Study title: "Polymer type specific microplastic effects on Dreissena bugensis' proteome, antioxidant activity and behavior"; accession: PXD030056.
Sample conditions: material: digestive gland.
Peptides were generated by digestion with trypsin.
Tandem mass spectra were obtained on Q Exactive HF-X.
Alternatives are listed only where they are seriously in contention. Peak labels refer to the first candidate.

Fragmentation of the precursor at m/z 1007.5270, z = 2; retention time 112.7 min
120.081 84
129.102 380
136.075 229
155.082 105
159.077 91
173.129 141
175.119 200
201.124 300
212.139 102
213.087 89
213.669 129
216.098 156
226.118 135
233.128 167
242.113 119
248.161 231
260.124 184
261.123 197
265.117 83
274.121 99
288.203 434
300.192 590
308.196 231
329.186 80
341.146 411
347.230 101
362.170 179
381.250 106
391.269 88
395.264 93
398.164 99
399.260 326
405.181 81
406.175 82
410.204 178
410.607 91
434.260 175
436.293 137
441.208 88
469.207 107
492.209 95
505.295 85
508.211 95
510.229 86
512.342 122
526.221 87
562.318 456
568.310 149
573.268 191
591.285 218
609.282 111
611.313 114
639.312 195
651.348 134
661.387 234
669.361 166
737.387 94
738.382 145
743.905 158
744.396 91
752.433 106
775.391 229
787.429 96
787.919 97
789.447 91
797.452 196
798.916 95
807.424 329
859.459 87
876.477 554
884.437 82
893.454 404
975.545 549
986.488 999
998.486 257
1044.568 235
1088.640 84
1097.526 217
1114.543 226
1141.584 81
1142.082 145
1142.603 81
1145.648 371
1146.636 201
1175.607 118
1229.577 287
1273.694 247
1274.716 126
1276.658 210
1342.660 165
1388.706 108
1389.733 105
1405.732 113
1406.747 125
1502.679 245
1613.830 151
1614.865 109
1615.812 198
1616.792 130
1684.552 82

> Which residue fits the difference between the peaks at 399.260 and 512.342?
The observed gap, 113.082, agrees with the residue mass of leucine or isoleucine (L/I), 113.084.

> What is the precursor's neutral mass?
The neutral mass is 2013.039 Da, from (m/z − 1.00728) × 2.

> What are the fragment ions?
175.119 y1+ | 288.203 y2+ | 775.391 y7+ | 986.488 y9+ | 1114.543 y10+ | 1229.577 y11+ | 1342.660 y12+ | 1502.679 y13+ | 201.124 b2+ | 300.192 b3+ | 399.260 b4+ | 512.342 b5+ | 1097.526 y10-NH3+ | 381.250 b4-H2O+ | 1405.732 b13-H2O+ | 173.129 a2+ | 341.146 int(DQP) | 1406.747 b13-H2O+ 13C

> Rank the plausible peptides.
SIVVLC(cam)LDQPNPSSTDLR - strong

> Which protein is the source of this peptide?
Choline/carnitine acyltransferase domain-containing protein (DPMN_151398, A0A9D4J2X4, Dreissena polymorpha), residues 282 to 299; it is shared, with other genes numbering 1.

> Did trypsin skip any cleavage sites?
No.

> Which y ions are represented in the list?
y1, y2, y7, y9, y10, y11, y12 and y13.